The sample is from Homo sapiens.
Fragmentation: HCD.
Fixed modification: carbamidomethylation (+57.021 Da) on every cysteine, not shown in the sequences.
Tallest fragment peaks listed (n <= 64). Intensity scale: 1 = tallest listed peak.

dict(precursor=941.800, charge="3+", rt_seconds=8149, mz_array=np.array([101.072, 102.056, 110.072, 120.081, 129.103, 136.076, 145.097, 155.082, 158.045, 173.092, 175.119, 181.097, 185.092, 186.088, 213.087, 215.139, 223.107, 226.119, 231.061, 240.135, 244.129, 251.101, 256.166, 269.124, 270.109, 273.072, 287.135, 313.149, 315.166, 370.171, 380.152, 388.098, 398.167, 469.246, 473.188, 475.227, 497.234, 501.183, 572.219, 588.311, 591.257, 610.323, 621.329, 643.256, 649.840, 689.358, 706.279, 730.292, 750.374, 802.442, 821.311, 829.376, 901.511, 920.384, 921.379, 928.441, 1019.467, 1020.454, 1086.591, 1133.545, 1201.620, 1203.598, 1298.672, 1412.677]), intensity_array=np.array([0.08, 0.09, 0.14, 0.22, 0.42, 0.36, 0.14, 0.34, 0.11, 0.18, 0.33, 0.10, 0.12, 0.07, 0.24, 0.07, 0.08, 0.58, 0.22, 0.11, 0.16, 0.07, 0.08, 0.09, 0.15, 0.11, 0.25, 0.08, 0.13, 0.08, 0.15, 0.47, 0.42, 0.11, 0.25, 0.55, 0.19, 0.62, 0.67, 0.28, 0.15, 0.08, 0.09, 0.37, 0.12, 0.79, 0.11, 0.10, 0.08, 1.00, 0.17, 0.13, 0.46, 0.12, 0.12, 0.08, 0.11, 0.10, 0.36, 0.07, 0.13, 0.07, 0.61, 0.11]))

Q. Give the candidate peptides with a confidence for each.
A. (carb)-TVASSSSLEKSYELPDGQVITIGNER
Estimated confidence: 0.90

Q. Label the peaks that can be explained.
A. 101.072 [immonium Q], 102.056 [immonium E], 136.076 [immonium Y], 175.119 [y1], 185.092 [PD-CO internal], 186.088 [GQ internal], 213.087 [PD internal], 215.139 [IT internal], 223.107 [SY-CO internal], 226.119 [b2-H2O], 244.129 [b2], 251.101 [SY internal], 270.109 [PDG internal], 287.135 [y2-NH3], 315.166 [b3], 398.167 [PDGQ internal], 475.227 [y4], 497.234 [PDGQV internal], 588.311 [y5], 610.323 [PDGQVI internal], 649.840 [y12++], 689.358 [y6], 802.442 [y7], 901.511 [y8], 1086.591 [y10], 1201.620 [y11], 1203.598 [b23++], 1298.672 [y12]